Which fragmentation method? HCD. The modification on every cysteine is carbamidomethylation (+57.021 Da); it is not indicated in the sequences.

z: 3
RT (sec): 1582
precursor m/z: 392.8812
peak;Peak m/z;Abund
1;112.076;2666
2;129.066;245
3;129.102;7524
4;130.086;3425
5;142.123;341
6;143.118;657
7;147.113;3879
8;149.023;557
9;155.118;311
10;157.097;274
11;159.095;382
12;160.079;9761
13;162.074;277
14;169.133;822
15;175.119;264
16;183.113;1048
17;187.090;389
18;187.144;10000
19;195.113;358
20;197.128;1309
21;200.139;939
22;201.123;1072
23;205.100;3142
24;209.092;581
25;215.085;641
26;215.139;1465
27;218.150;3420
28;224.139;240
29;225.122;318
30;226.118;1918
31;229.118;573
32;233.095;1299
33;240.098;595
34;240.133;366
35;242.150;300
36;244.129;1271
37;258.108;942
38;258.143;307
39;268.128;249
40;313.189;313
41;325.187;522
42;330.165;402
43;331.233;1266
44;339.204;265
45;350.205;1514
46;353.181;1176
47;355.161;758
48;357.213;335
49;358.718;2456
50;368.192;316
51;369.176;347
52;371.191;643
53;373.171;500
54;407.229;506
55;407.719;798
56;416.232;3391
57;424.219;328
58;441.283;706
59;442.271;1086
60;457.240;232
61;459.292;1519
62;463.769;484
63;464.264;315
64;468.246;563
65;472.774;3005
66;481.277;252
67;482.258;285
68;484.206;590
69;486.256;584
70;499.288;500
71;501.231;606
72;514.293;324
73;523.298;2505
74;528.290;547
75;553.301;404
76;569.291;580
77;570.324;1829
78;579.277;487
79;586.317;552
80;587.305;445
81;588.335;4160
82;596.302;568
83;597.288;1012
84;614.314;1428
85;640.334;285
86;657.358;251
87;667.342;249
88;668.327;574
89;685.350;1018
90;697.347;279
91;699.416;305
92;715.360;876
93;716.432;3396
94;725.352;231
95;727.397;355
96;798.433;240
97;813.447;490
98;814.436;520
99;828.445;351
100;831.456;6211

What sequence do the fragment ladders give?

Since the precursor at m/z 392.8812 has charge 3+, its neutral mass is 1175.622 Da.

y series | from C-terminus | start H2O + H+ (19.018):
y1 147.113: +128.095 = K
y2 218.150: +71.037 = A
y3 331.233: +113.083 = L/I
y4 459.292: +128.059 = Q
y5 588.335: +129.043 = E
y6 716.432: +128.097 = K
y7 831.456: +115.024 = D
Between the last y ion and the whole peptide (MH+): 345.17 = a gap of unknown composition

Sequence with mass gaps: (345.17 Da)DKEQLAK. L is written for L/I.

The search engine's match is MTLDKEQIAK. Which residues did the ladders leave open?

MTL weighs 345.172, for the gap of 345.17.
Its calculated mass is 1175.622 Da, and the precursor gives 1175.622.

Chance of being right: 99%
Ion assignments: 147.113 y1; 218.150 y2; 331.233 y3; 459.292 y4; 588.335 y5; 716.432 y6; 358.718 y6²⁺; 831.456 y7; 416.232 y7²⁺; 472.774 y8²⁺; 523.298 y9²⁺; 233.095 b2; 129.102 y1-H2O; 130.086 y1-NH3; 200.139 y2-H2O; 201.123 y2-NH3; 441.283 y4-H2O; 570.324 y5-H2O; 350.205 y6-NH3²⁺; 813.447 y7-H2O; 814.436 y7-NH3; 407.229 y7-H2O²⁺; 407.719 y7-NH3²⁺; 463.769 y8-H2O²⁺; 464.264 y8-NH3²⁺; 514.293 y9-H2O²⁺; 215.085 b2-H2O; 205.100 a2; 187.144 int TL-CO; 197.128 int TL-H2O; 215.139 int TL; 229.118 int LD; 240.098 int EQ-H2O; 240.133 int KE-H2O; 242.150 int QI; 244.129 int DK; 258.108 int EQ; 258.143 int KE; 313.189 int QIA; 330.165 int TLD; 353.181 int EQI-H2O; 355.161 int DKE-H2O; 357.213 int LDK; 371.191 int EQI; 373.171 int DKE; 486.256 int LDKE; 499.288 int KEQI; 501.231 int DKEQ